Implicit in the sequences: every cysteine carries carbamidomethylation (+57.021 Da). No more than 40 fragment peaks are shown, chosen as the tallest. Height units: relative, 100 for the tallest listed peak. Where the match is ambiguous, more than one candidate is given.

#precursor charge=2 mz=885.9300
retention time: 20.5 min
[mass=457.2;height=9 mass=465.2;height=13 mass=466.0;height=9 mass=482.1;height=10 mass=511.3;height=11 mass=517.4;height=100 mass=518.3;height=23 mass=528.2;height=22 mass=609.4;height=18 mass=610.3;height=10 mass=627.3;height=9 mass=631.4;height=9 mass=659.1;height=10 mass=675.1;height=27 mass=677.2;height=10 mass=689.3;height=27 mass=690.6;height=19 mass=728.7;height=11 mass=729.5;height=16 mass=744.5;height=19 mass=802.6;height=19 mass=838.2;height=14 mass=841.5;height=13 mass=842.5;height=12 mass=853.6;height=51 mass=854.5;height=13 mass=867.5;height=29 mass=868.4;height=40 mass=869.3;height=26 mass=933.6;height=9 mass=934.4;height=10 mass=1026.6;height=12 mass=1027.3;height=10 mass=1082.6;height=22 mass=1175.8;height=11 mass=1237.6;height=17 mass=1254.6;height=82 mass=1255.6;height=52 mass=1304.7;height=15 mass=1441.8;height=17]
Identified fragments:
y4+	517.4
y4+ isotope	518.3
y6+	689.3
y8+	933.6
b9+	1082.6
b11-NH3+	1237.6
b11+	1254.6
b11+ isotope	1255.6
y11+	1304.7
y12+	1441.8
Hits:
1) NSKHEELMLGDPCLK, confident
Chemical formula: C74H123N21O25S2 | Monoisotopic mass: 1769.8440 Da | Mass error: +0.8 ppm | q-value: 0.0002 | From protein: Bifunctional glutamate/proline--tRNA ligase (EPRS1, P07814) | Protein positions: 648-662 | Protein's organism: Homo sapiens | Neutral mass: 1769.845 Da | Residues the ladder does not order: N1-K3, E5-L7, M8-L9, G10-D11, P12-K15

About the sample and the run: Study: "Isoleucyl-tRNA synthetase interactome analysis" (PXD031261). Sample: Homo sapiens. Experimental condition: strain: HEK293T; material: cells (anti-Flag affinity purification eluate); treatment: bait: Flag-tagged IARS1 construct; extract: anti-Flag immunoprecipitation, in-gel trypsin digest. The sample was digested using trypsin. MS/MS acquired on Orbitrap Fusion Lumos. Low-resolution MS/MS; allow 0.5 m/z on fragment masses.